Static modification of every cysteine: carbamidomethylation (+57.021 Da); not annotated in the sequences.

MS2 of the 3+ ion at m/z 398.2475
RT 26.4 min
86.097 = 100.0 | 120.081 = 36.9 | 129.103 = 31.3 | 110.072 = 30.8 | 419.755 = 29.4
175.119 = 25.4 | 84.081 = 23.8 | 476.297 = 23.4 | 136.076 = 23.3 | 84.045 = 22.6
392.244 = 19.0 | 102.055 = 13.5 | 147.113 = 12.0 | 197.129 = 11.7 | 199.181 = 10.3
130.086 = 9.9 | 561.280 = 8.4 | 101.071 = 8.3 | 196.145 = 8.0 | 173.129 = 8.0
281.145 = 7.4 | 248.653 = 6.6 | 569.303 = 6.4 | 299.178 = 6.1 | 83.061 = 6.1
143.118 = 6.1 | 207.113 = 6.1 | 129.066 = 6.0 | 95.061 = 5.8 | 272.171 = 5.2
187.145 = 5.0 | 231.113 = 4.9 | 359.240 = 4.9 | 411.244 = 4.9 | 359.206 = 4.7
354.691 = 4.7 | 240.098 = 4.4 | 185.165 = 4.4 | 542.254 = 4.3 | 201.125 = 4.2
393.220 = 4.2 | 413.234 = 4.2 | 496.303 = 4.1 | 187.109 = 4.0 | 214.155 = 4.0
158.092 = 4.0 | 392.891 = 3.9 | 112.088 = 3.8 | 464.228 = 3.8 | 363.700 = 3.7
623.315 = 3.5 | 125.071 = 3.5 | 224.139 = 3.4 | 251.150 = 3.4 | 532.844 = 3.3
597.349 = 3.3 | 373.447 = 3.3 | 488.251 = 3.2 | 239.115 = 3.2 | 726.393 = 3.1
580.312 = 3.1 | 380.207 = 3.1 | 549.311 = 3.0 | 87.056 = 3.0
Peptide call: QLISAHVLRR
P(correct): 0.90
Modifications: none; Formula: C52H93N19O13; Intensity explained: 43%; Neutral mass: 1191.721 Da; Order not fixed by the main ion series: S4-R9
Fragment ions: 86.097 imm. L/I, 110.072 imm. H, 419.755 y7++, 175.119 y1, 476.297 y8++, 84.045 imm. Q-NH3, 392.244 precursor-H2O+++, 101.071 a1, 411.244 y7-NH3++, 214.155 a2, 158.092 y1-NH3, 112.088 imm. R-NH3, 224.139 b2-H2O, 532.844 y9++

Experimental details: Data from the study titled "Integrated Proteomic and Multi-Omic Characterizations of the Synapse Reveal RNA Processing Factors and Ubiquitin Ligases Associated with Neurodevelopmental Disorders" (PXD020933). Species listed for the study: Homo sapiens and Mus musculus. Conditions of this sample: strain: hiPSC-derived induced neurons; material: induced neurons; time: 3 weeks; extract: postsynaptic density fraction. The protease here was trypsin. These are HCD spectra acquired on Q Exactive.